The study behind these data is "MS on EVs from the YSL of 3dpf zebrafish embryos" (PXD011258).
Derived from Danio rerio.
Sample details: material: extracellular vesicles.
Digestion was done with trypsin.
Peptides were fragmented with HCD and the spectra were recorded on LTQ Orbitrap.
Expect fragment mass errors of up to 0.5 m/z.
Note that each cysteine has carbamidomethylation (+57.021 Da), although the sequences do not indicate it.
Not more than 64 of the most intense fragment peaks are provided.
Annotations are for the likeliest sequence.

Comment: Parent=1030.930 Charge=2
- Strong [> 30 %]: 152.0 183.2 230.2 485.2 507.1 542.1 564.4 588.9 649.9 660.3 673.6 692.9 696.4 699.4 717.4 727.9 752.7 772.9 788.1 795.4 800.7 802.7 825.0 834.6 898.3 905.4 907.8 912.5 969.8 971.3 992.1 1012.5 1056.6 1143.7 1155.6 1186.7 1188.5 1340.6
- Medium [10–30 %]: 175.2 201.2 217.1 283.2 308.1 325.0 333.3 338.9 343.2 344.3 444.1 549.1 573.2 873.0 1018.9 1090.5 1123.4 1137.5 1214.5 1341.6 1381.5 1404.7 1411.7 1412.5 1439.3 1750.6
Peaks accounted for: 905.4 y8; 1155.6 y10; 1340.6 y12; 1411.7 y13; 230.2 b2; 343.2 b3; 1137.5 y10-H2O; 325.0 b3-H2O; 485.2 b4-H2O; 1341.6 y12 iso1
Suggested sequence: NDLCM(+15.99)AGQYSEQDGESLK
Conf.: 90%
Competing matches: -
Modified residues: oxidation on M5 | Elemental formula: C82H129N23O35S2 | Theoretical neutral mass: 2059.8463 Da | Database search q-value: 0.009 | Protein: Sodium/potassium-transporting ATPase subunit beta (atp1b3a, Q8QHI1) | Position in protein: 124-141 | Neutral mass: 2059.845 Da